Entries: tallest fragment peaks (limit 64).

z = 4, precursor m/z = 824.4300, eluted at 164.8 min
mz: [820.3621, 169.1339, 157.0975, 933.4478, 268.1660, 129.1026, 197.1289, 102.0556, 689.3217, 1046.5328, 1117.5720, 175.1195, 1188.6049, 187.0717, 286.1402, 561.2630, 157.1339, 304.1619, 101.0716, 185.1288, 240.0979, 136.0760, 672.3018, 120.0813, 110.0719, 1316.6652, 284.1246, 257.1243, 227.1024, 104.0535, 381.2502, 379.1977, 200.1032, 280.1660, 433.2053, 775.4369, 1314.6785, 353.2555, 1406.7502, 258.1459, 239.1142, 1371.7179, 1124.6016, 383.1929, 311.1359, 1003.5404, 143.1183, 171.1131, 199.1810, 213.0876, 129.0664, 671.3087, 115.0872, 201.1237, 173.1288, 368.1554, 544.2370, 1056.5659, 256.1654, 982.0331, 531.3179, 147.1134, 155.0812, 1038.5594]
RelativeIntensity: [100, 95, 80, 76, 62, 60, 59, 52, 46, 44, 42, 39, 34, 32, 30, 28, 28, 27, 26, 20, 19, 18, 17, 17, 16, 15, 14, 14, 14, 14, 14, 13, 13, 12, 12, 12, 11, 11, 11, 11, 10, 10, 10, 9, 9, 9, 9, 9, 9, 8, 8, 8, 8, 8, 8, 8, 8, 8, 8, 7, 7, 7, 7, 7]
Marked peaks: 820.3621 = y_6; 169.1339 = int. PV-CO; 157.0975 = b_2; 933.4478 = y_7; 268.1660 = int. PVA; 129.1026 = a_2; 197.1289 = int. PV; 102.0556 = E immonium; 689.3217 = y_5; 1046.5328 = y_8; 1117.5720 = y_9; 175.1195 = y_1; 1188.6049 = y_10; 187.0717 = int. GE; 286.1402 = b_3; 561.2630 = y_4; 157.1339 = int. AL-CO; 304.1619 = y_2; 101.0716 = Q immonium; 185.1288 = int. AL; 672.3018 = y_5-NH3; 1316.6652 = y_11; 284.1246 = int. GEP; 257.1243 = int. QQ; 227.1024 = int. EP; 104.0535 = M immonium; 381.2502 = int. PVAL; 200.1032 = int. AQ; 433.2053 = y_3; 1314.6785 = y_22(2+); 258.1459 = a_3; 1124.6016 = b_21(2+); 383.1929 = b_4; 1003.5404 = y_26(3+); 143.1183 = int. VA-CO; 171.1131 = int. VA; 671.3087 = y_5-H2O; 201.1237 = int. LS; 173.1288 = int. LS-CO; 544.2370 = y_4-NH3; 256.1654 = int. AAL
Candidate: VGEPVALSEEERLKLAQQQAALLMQQEER via the M+1 peak (likely) / VGEPVALSEEERLKLAQ[Deamidated]QQAALLMQQEER (unlikely) / VGEPVALSEEERLKLAQQ[Deamidated]QAALLMQQEER (unlikely)
Source protein: Splicing factor 3B subunit 2 (SF3B2, Q13435) | Measured neutral mass: 3293.691 Da (M+1 peak)

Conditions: Source species: Homo sapiens. Recorded for this sample: material: peripheral blood mononuclear cells; treatment: inflammatory stimulation plus dexamethasone; extract: nuclear proteins; method: Q Exactive LC-MS/MS. Proteolysis was carried out with trypsin. Fragmentation used: HCD.